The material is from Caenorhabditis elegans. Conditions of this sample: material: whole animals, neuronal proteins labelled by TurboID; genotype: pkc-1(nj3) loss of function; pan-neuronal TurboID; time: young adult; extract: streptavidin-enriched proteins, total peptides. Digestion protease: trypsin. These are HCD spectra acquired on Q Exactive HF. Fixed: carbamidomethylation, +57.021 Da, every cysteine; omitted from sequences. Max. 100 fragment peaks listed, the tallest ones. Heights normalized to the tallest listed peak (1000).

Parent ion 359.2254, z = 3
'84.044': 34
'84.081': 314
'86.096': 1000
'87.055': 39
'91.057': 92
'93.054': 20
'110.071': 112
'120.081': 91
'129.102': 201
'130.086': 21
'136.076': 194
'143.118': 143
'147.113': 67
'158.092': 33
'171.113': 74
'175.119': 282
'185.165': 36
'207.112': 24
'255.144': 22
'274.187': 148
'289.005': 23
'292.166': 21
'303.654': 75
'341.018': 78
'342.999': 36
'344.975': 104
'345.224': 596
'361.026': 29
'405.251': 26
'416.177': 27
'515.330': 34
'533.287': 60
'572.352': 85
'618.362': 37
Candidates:
  YKLVGGLAVR (very strong, 99%)
Mods: none
Error: -0.6 ppm
Share of listed intensity explained: 71%
Backbone bonds with an ion: 8 of 9
Organism: Caenorhabditis elegans
Peaks accounted for: 175.119 [y1], 274.187 [y2], 345.224 [y3], 515.330 [y5], 572.352 [y6], 292.166 [b2], 405.251 [b3], 618.362 [b6], 158.092 [y1-NH3], 143.118 [internal GL-CO], 171.113 [internal GL], 84.081 [imm K-NH3], 86.096 [imm L/I], 136.076 [imm Y]